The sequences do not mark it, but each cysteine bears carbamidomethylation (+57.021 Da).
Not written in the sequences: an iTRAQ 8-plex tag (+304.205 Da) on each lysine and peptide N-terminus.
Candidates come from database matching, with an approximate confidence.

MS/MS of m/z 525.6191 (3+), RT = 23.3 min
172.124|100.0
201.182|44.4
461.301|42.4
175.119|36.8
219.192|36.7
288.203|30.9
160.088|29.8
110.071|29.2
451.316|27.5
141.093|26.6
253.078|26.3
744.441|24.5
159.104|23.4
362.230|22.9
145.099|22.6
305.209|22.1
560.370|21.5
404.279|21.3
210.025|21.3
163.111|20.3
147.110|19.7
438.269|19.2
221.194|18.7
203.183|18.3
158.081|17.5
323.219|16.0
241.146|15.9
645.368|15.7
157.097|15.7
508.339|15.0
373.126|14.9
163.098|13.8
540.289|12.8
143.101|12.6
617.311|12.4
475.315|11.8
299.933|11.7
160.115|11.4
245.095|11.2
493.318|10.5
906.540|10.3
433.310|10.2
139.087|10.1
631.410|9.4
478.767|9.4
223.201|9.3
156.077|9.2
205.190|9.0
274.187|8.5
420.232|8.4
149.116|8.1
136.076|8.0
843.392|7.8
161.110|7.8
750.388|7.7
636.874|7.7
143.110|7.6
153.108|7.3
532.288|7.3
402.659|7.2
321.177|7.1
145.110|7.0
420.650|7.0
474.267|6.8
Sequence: GVVATSTDHDLR (very strong)
Modified residues: only the fixed ones | Monoisotopic mass: 1573.8367 Da | Precursor mass error: -0.8 ppm | Share of listed intensity explained: 20% | Cleavages seen: 8 of 11 | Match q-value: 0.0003 | Protein: Talin-1 (C7M84_017128, A0A423SL60) | Organism: Penaeus vannamei | Measured neutral mass: 1573.835 Da
Fragment matches: 110.071 (immonium H), 175.119 (y1), 288.203 (y2), 362.230 (b1), 433.310 (a2), 461.301 (b2), 540.289 (y4), 560.370 (b3), 631.410 (b4), 843.392 (y7)

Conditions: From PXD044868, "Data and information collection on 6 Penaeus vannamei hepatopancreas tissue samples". Organism of origin: Penaeus vannamei. Recorded for this sample: material: hepatopancreas; treatment: white spot syndrome virus infection; time: 12 h post infection. Protease for the digest: trypsin. For these measurements the instrument was Q Exactive HF.